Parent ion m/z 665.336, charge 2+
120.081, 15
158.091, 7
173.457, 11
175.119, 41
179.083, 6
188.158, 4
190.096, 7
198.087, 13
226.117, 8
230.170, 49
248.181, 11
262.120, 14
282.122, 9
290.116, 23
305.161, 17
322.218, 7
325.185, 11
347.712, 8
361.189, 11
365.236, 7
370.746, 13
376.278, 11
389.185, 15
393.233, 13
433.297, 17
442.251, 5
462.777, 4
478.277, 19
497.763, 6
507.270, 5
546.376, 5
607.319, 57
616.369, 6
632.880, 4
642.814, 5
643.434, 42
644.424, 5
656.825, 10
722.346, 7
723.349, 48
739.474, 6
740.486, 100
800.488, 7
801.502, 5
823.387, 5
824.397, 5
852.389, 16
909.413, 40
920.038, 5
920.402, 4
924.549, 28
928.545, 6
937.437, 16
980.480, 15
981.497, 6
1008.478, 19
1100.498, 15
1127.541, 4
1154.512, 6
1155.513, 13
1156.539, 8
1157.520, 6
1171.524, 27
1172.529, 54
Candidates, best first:
1) [TMT6plex]-YNTDEGVFR (confident, 99%)
Mods: a TMT 6/10/11-plex tag on the N-terminus | Share of listed intensity explained: 40% | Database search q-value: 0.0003 | Neutral mass: 1328.657 Da | Residues whose order the peaks leave open: none
Fragment assignments:
Imm-F 120.081
y1-NH3 158.091
y1 175.119
cleaved tag 230.170
y2-NH3 305.161
a1 365.236
b1 393.233
y4 478.277
b2 507.270
y5 607.319
p-NH3++ 656.825
y6 722.346
b4 723.349
y7 823.387
a5 824.397
b5 852.389
b6 909.413
y8-NH3 920.402
y8 937.437
b7 1008.478

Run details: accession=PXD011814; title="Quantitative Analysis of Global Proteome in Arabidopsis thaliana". The sample analysed here came from Arabidopsis thaliana. The sample: material: seedling. Proteins were subjected to digestion with trypsin. Fragmentation: HCD; instrument: Q Exactive.